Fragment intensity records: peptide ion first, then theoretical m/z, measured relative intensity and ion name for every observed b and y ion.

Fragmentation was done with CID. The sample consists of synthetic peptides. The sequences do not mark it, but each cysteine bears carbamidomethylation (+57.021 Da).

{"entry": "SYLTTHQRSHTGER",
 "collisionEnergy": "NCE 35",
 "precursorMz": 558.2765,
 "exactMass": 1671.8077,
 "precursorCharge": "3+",
 "data": [
  {"mz": 175.119, "intensity": 2, "ion": "y1"},
  {"mz": 251.103, "intensity": 13, "ion": "b2"},
  {"mz": 364.187, "intensity": 4, "ion": "b3"},
  {"mz": 421.715, "intensity": 5, "ion": "y7++"},
  {"mz": 462.231, "intensity": 4, "ion": "y4"},
  {"mz": 465.234, "intensity": 3, "ion": "b4"},
  {"mz": 485.744, "intensity": 13, "ion": "y8++"},
  {"mz": 494.254, "intensity": 3, "ion": "b8++"},
  {"mz": 537.770, "intensity": 4, "ion": "b9++"},
  {"mz": 599.290, "intensity": 1, "ion": "y5"},
  {"mz": 604.798, "intensity": 26, "ion": "y10++"},
  {"mz": 655.321, "intensity": 54, "ion": "y11++"},
  {"mz": 656.823, "intensity": 1, "ion": "b11++"},
  {"mz": 685.334, "intensity": 2, "ion": "b12++"},
  {"mz": 686.322, "intensity": 3, "ion": "y6"},
  {"mz": 703.341, "intensity": 11, "ion": "b6"},
  {"mz": 711.863, "intensity": 100, "ion": "y12++"},
  {"mz": 749.855, "intensity": 6, "ion": "b13++"},
  {"mz": 793.395, "intensity": 2, "ion": "y13++"}
]}

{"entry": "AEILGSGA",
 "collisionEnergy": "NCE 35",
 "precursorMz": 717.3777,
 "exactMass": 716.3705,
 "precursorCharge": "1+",
 "data": [
  {"mz": 234.108, "intensity": 1, "ion": "y3"},
  {"mz": 291.130, "intensity": 4, "ion": "y4"},
  {"mz": 314.171, "intensity": 35, "ion": "b3"},
  {"mz": 404.214, "intensity": 50, "ion": "y5"},
  {"mz": 427.255, "intensity": 51, "ion": "b4"},
  {"mz": 484.277, "intensity": 40, "ion": "b5"},
  {"mz": 517.298, "intensity": 42, "ion": "y6"},
  {"mz": 571.309, "intensity": 100, "ion": "b6"},
  {"mz": 628.330, "intensity": 59, "ion": "b7"},
  {"mz": 646.341, "intensity": 2, "ion": "y7"}
]}

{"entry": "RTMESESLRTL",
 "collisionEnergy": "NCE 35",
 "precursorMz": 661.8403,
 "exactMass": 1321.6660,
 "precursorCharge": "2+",
 "data": [
  {"mz": 233.150, "intensity": 7, "ion": "y2"},
  {"mz": 258.156, "intensity": 5, "ion": "b2"},
  {"mz": 359.708, "intensity": 3, "ion": "y6++"},
  {"mz": 367.661, "intensity": 8, "ion": "b6++"},
  {"mz": 389.251, "intensity": 7, "ion": "y3"},
  {"mz": 403.224, "intensity": 5, "ion": "y7++"},
  {"mz": 467.719, "intensity": 3, "ion": "b8++"},
  {"mz": 502.335, "intensity": 18, "ion": "y4"},
  {"mz": 518.239, "intensity": 28, "ion": "b4"},
  {"mz": 533.266, "intensity": 10, "ion": "y9++"},
  {"mz": 545.769, "intensity": 63, "ion": "b9++"},
  {"mz": 583.790, "intensity": 8, "ion": "y10++"},
  {"mz": 589.367, "intensity": 40, "ion": "y5"},
  {"mz": 596.293, "intensity": 87, "ion": "b10++"},
  {"mz": 605.271, "intensity": 100, "ion": "b5"},
  {"mz": 718.409, "intensity": 5, "ion": "y6"},
  {"mz": 734.314, "intensity": 30, "ion": "b6"},
  {"mz": 805.441, "intensity": 28, "ion": "y7"},
  {"mz": 821.346, "intensity": 12, "ion": "b7"},
  {"mz": 934.484, "intensity": 22, "ion": "y8"},
  {"mz": 1065.525, "intensity": 8, "ion": "y9"},
  {"mz": 1166.572, "intensity": 12, "ion": "y10"}
]}

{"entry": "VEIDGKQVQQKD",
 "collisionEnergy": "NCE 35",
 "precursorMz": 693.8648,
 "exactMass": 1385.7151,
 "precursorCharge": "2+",
 "data": [
  {"mz": 229.118, "intensity": 24, "ion": "b2"},
  {"mz": 262.140, "intensity": 13, "ion": "y2"},
  {"mz": 342.202, "intensity": 7, "ion": "b3"},
  {"mz": 373.196, "intensity": 8, "ion": "y6++"},
  {"mz": 385.706, "intensity": 4, "ion": "b7++"},
  {"mz": 390.198, "intensity": 11, "ion": "y3"},
  {"mz": 457.229, "intensity": 16, "ion": "b4"},
  {"mz": 465.754, "intensity": 25, "ion": "y8++"},
  {"mz": 499.269, "intensity": 3, "ion": "b9++"},
  {"mz": 514.251, "intensity": 6, "ion": "b5"},
  {"mz": 518.257, "intensity": 8, "ion": "y4"},
  {"mz": 523.267, "intensity": 19, "ion": "y9++"},
  {"mz": 563.299, "intensity": 9, "ion": "b10++"},
  {"mz": 579.809, "intensity": 100, "ion": "y10++"},
  {"mz": 617.325, "intensity": 18, "ion": "y5"},
  {"mz": 627.346, "intensity": 64, "ion": "b11++"},
  {"mz": 642.346, "intensity": 13, "ion": "b6"},
  {"mz": 644.331, "intensity": 34, "ion": "y11++"},
  {"mz": 745.384, "intensity": 21, "ion": "y6"},
  {"mz": 770.404, "intensity": 14, "ion": "b7"},
  {"mz": 869.473, "intensity": 35, "ion": "b8"},
  {"mz": 873.479, "intensity": 5, "ion": "y7"},
  {"mz": 930.500, "intensity": 58, "ion": "y8"},
  {"mz": 997.531, "intensity": 32, "ion": "b9"},
  {"mz": 1045.527, "intensity": 27, "ion": "y9"},
  {"mz": 1125.590, "intensity": 33, "ion": "b10"},
  {"mz": 1158.611, "intensity": 18, "ion": "y10"}
]}

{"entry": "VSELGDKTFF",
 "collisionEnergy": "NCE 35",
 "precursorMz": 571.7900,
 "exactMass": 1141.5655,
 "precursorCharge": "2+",
 "data": [
  {"mz": 166.086, "intensity": 17, "ion": "y1"},
  {"mz": 187.108, "intensity": 6, "ion": "b2"},
  {"mz": 313.155, "intensity": 26, "ion": "y2"},
  {"mz": 316.150, "intensity": 15, "ion": "b3"},
  {"mz": 357.676, "intensity": 2, "ion": "y6++"},
  {"mz": 414.202, "intensity": 5, "ion": "y3"},
  {"mz": 415.716, "intensity": 1, "ion": "b8++"},
  {"mz": 429.234, "intensity": 29, "ion": "b4"},
  {"mz": 478.740, "intensity": 7, "ion": "y8++"},
  {"mz": 486.256, "intensity": 6, "ion": "b5"},
  {"mz": 489.251, "intensity": 19, "ion": "b9++"},
  {"mz": 522.256, "intensity": 8, "ion": "y9++"},
  {"mz": 542.297, "intensity": 12, "ion": "y4"},
  {"mz": 601.283, "intensity": 9, "ion": "b6"},
  {"mz": 657.324, "intensity": 13, "ion": "y5"},
  {"mz": 714.346, "intensity": 96, "ion": "y6"},
  {"mz": 729.378, "intensity": 9, "ion": "b7"},
  {"mz": 827.430, "intensity": 36, "ion": "y7"},
  {"mz": 830.425, "intensity": 38, "ion": "b8"},
  {"mz": 956.472, "intensity": 21, "ion": "y8"},
  {"mz": 977.494, "intensity": 100, "ion": "b9"},
  {"mz": 1043.504, "intensity": 6, "ion": "y9"}
]}

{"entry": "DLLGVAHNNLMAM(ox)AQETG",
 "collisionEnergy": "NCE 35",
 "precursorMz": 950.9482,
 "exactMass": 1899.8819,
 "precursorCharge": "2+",
 "data": [
  {"mz": 306.130, "intensity": 2, "ion": "y3"},
  {"mz": 342.202, "intensity": 2, "ion": "b3"},
  {"mz": 399.224, "intensity": 5, "ion": "b4"},
  {"mz": 434.188, "intensity": 4, "ion": "y4"},
  {"mz": 498.292, "intensity": 3, "ion": "b5"},
  {"mz": 505.225, "intensity": 8, "ion": "y5"},
  {"mz": 569.329, "intensity": 2, "ion": "b6"},
  {"mz": 625.322, "intensity": 2, "ion": "b12++"},
  {"mz": 652.261, "intensity": 11, "ion": "y6"},
  {"mz": 698.839, "intensity": 10, "ion": "b13++"},
  {"mz": 706.388, "intensity": 6, "ion": "b7"},
  {"mz": 723.298, "intensity": 29, "ion": "y7"},
  {"mz": 734.358, "intensity": 11, "ion": "b14++"},
  {"mz": 751.840, "intensity": 1, "ion": "y14++"},
  {"mz": 780.351, "intensity": 10, "ion": "y15++"},
  {"mz": 798.387, "intensity": 25, "ion": "b15++"},
  {"mz": 820.431, "intensity": 5, "ion": "b8"},
  {"mz": 836.893, "intensity": 11, "ion": "y16++"},
  {"mz": 854.338, "intensity": 47, "ion": "y8"},
  {"mz": 862.908, "intensity": 100, "ion": "b16++"},
  {"mz": 893.435, "intensity": 9, "ion": "y17++"},
  {"mz": 913.432, "intensity": 81, "ion": "b17++"},
  {"mz": 934.474, "intensity": 15, "ion": "b9"},
  {"mz": 967.422, "intensity": 4, "ion": "y9"},
  {"mz": 1047.558, "intensity": 50, "ion": "b10"},
  {"mz": 1081.465, "intensity": 2, "ion": "y10"},
  {"mz": 1178.599, "intensity": 73, "ion": "b11"},
  {"mz": 1195.508, "intensity": 2, "ion": "y11"},
  {"mz": 1249.636, "intensity": 48, "ion": "b12"},
  {"mz": 1332.567, "intensity": 5, "ion": "y12"},
  {"mz": 1396.671, "intensity": 40, "ion": "b13"},
  {"mz": 1403.604, "intensity": 7, "ion": "y13"},
  {"mz": 1467.708, "intensity": 23, "ion": "b14"},
  {"mz": 1559.694, "intensity": 1, "ion": "y15"},
  {"mz": 1595.767, "intensity": 12, "ion": "b15"}
]}

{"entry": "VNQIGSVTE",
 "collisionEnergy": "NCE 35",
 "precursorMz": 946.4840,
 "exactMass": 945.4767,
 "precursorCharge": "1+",
 "data": [
  {"mz": 342.177, "intensity": 11, "ion": "b3"},
  {"mz": 455.261, "intensity": 18, "ion": "b4"},
  {"mz": 492.230, "intensity": 7, "ion": "y5"},
  {"mz": 512.283, "intensity": 6, "ion": "b5"},
  {"mz": 599.315, "intensity": 13, "ion": "b6"},
  {"mz": 605.314, "intensity": 32, "ion": "y6"},
  {"mz": 698.383, "intensity": 100, "ion": "b7"},
  {"mz": 733.373, "intensity": 20, "ion": "y7"},
  {"mz": 799.431, "intensity": 32, "ion": "b8"},
  {"mz": 847.416, "intensity": 2, "ion": "y8"}
]}

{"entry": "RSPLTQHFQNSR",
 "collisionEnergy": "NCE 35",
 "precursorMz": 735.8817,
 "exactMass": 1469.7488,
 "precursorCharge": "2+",
 "data": [
  {"mz": 244.140, "intensity": 10, "ion": "b2"},
  {"mz": 262.151, "intensity": 5, "ion": "y2"},
  {"mz": 341.193, "intensity": 5, "ion": "b3"},
  {"mz": 342.195, "intensity": 3, "ion": "b6++"},
  {"mz": 376.194, "intensity": 5, "ion": "y3"},
  {"mz": 410.725, "intensity": 10, "ion": "b7++"},
  {"mz": 454.277, "intensity": 16, "ion": "b4"},
  {"mz": 484.259, "intensity": 12, "ion": "b8++"},
  {"mz": 504.252, "intensity": 14, "ion": "y4"},
  {"mz": 509.247, "intensity": 9, "ion": "y8++"},
  {"mz": 548.288, "intensity": 26, "ion": "b9++"},
  {"mz": 555.325, "intensity": 19, "ion": "b5"},
  {"mz": 565.789, "intensity": 7, "ion": "y9++"},
  {"mz": 605.310, "intensity": 43, "ion": "b10++"},
  {"mz": 614.315, "intensity": 38, "ion": "y10++"},
  {"mz": 648.826, "intensity": 21, "ion": "b11++"},
  {"mz": 651.321, "intensity": 26, "ion": "y5"},
  {"mz": 657.831, "intensity": 28, "ion": "y11++"},
  {"mz": 683.383, "intensity": 43, "ion": "b6"},
  {"mz": 788.380, "intensity": 38, "ion": "y6"},
  {"mz": 820.442, "intensity": 43, "ion": "b7"},
  {"mz": 916.438, "intensity": 19, "ion": "y7"},
  {"mz": 967.511, "intensity": 34, "ion": "b8"},
  {"mz": 1017.486, "intensity": 22, "ion": "y8"},
  {"mz": 1095.569, "intensity": 22, "ion": "b9"},
  {"mz": 1130.570, "intensity": 9, "ion": "y9"},
  {"mz": 1209.612, "intensity": 12, "ion": "b10"},
  {"mz": 1227.623, "intensity": 100, "ion": "y10"},
  {"mz": 1296.644, "intensity": 33, "ion": "b11"},
  {"mz": 1314.655, "intensity": 71, "ion": "y11"}
]}

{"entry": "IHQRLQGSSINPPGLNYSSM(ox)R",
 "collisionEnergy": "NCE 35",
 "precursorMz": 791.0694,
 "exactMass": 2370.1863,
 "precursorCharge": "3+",
 "data": [
  {"mz": 251.150, "intensity": 2, "ion": "b2"},
  {"mz": 379.209, "intensity": 1, "ion": "b3"},
  {"mz": 388.730, "intensity": 2, "ion": "b6++"},
  {"mz": 417.241, "intensity": 2, "ion": "b7++"},
  {"mz": 460.757, "intensity": 2, "ion": "b8++"},
  {"mz": 496.218, "intensity": 4, "ion": "y4"},
  {"mz": 504.273, "intensity": 7, "ion": "b9++"},
  {"mz": 520.745, "intensity": 3, "ion": "y9++"},
  {"mz": 535.310, "intensity": 1, "ion": "b4"},
  {"mz": 560.815, "intensity": 14, "ion": "b10++"},
  {"mz": 569.271, "intensity": 100, "ion": "y10++"},
  {"mz": 617.836, "intensity": 81, "ion": "b11++"},
  {"mz": 626.293, "intensity": 16, "ion": "y11++"},
  {"mz": 648.394, "intensity": 4, "ion": "b5"},
  {"mz": 659.282, "intensity": 5, "ion": "y5"},
  {"mz": 666.363, "intensity": 23, "ion": "b12++"},
  {"mz": 682.835, "intensity": 2, "ion": "y12++"},
  {"mz": 714.889, "intensity": 4, "ion": "b13++"},
  {"mz": 726.351, "intensity": 2, "ion": "y13++"},
  {"mz": 743.400, "intensity": 3, "ion": "b14++"},
  {"mz": 769.867, "intensity": 21, "ion": "y14++"},
  {"mz": 773.325, "intensity": 31, "ion": "y6"},
  {"mz": 776.453, "intensity": 10, "ion": "b6"},
  {"mz": 799.942, "intensity": 4, "ion": "b15++"},
  {"mz": 833.474, "intensity": 1, "ion": "b7"},
  {"mz": 856.963, "intensity": 3, "ion": "b16++"},
  {"mz": 862.407, "intensity": 2, "ion": "y16++"},
  {"mz": 886.409, "intensity": 2, "ion": "y7"},
  {"mz": 918.949, "intensity": 1, "ion": "y17++"},
  {"mz": 920.506, "intensity": 2, "ion": "b8"},
  {"mz": 938.495, "intensity": 2, "ion": "b17++"},
  {"mz": 943.430, "intensity": 4, "ion": "y8"},
  {"mz": 1007.538, "intensity": 3, "ion": "b9"},
  {"mz": 1040.483, "intensity": 17, "ion": "y9"},
  {"mz": 1061.029, "intensity": 8, "ion": "y19++"},
  {"mz": 1120.622, "intensity": 11, "ion": "b10"},
  {"mz": 1137.536, "intensity": 34, "ion": "y10"},
  {"mz": 1234.665, "intensity": 31, "ion": "b11"},
  {"mz": 1251.579, "intensity": 9, "ion": "y11"}
]}

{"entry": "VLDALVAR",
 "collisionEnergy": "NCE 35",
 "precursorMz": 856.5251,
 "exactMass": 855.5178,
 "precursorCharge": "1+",
 "data": [
  {"mz": 328.187, "intensity": 5, "ion": "b3"},
  {"mz": 399.224, "intensity": 9, "ion": "b4"},
  {"mz": 458.309, "intensity": 2, "ion": "y4"},
  {"mz": 512.308, "intensity": 9, "ion": "b5"},
  {"mz": 529.346, "intensity": 100, "ion": "y5"},
  {"mz": 611.376, "intensity": 4, "ion": "b6"},
  {"mz": 644.373, "intensity": 5, "ion": "y6"}
]}

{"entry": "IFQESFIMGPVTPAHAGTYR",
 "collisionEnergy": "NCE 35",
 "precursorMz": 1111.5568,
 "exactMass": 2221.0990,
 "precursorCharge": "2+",
 "data": [
  {"mz": 389.218, "intensity": 1, "ion": "b3"},
  {"mz": 496.251, "intensity": 5, "ion": "y4"},
  {"mz": 518.261, "intensity": 3, "ion": "b4"},
  {"mz": 567.289, "intensity": 7, "ion": "y5"},
  {"mz": 605.293, "intensity": 3, "ion": "b5"},
  {"mz": 613.817, "intensity": 2, "ion": "y12++"},
  {"mz": 679.338, "intensity": 2, "ion": "y13++"},
  {"mz": 704.347, "intensity": 9, "ion": "y6"},
  {"mz": 735.880, "intensity": 5, "ion": "y14++"},
  {"mz": 752.361, "intensity": 8, "ion": "b6"},
  {"mz": 775.385, "intensity": 2, "ion": "y7"},
  {"mz": 809.414, "intensity": 3, "ion": "y15++"},
  {"mz": 852.930, "intensity": 7, "ion": "y16++"},
  {"mz": 865.445, "intensity": 13, "ion": "b7"},
  {"mz": 872.437, "intensity": 56, "ion": "y8"},
  {"mz": 917.451, "intensity": 5, "ion": "y17++"},
  {"mz": 973.485, "intensity": 29, "ion": "y9"},
  {"mz": 981.481, "intensity": 7, "ion": "y18++"},
  {"mz": 996.486, "intensity": 9, "ion": "b8"},
  {"mz": 1053.507, "intensity": 9, "ion": "b9"},
  {"mz": 1055.015, "intensity": 6, "ion": "y19++"},
  {"mz": 1072.553, "intensity": 3, "ion": "y10"},
  {"mz": 1150.560, "intensity": 2, "ion": "b10"},
  {"mz": 1169.606, "intensity": 60, "ion": "y11"},
  {"mz": 1226.628, "intensity": 100, "ion": "y12"},
  {"mz": 1249.629, "intensity": 3, "ion": "b11"},
  {"mz": 1350.676, "intensity": 5, "ion": "b12"},
  {"mz": 1357.668, "intensity": 72, "ion": "y13"},
  {"mz": 1470.752, "intensity": 25, "ion": "y14"},
  {"mz": 1518.766, "intensity": 1, "ion": "b14"},
  {"mz": 1617.821, "intensity": 7, "ion": "y15"},
  {"mz": 1655.825, "intensity": 7, "ion": "b15"},
  {"mz": 1704.853, "intensity": 5, "ion": "y16"},
  {"mz": 1726.862, "intensity": 7, "ion": "b16"},
  {"mz": 1833.895, "intensity": 2, "ion": "y17"}
]}